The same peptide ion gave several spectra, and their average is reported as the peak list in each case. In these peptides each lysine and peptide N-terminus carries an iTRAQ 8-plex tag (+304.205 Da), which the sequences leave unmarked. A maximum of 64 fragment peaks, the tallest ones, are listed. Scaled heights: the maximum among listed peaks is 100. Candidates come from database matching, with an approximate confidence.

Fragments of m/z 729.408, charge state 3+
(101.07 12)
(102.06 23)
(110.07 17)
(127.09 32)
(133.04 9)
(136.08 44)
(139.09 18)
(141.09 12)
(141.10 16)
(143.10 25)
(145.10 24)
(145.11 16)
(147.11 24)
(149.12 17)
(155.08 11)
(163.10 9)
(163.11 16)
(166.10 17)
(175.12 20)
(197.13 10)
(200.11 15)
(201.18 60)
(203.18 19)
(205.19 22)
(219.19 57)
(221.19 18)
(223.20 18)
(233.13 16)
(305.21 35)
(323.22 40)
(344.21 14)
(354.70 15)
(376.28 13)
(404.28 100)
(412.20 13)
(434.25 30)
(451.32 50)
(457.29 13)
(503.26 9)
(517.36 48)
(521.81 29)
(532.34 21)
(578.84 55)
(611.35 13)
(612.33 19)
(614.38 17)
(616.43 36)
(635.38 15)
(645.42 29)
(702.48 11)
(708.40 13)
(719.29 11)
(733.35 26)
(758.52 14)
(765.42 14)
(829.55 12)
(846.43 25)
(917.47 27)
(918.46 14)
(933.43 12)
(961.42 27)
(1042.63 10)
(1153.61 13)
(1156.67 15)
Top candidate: RPELLENLALTEEQAR, 99%
Formula: C87[13C]7H160N27[15N]O31; Cleavages seen: 9 of 15; Order not fixed by the main ion series: R1-E3, T11-E12, E13-A15
Fragment assignments:
101.07 → Imm-Q
102.06 → Imm-E
175.12 → y1+
305.21 → cleaved tag
344.21 → b3++
457.29 → b5++
503.26 → y4+
521.81 → b6++
578.84 → b7++
635.38 → b8++
733.35 → y6+
846.43 → y7+
917.47 → y8+
918.46 → y8+ iso1
1042.63 → b6+
1156.67 → b7+

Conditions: The biological source of the sample is Escherichia coli. Note that fragmentation was by HCD.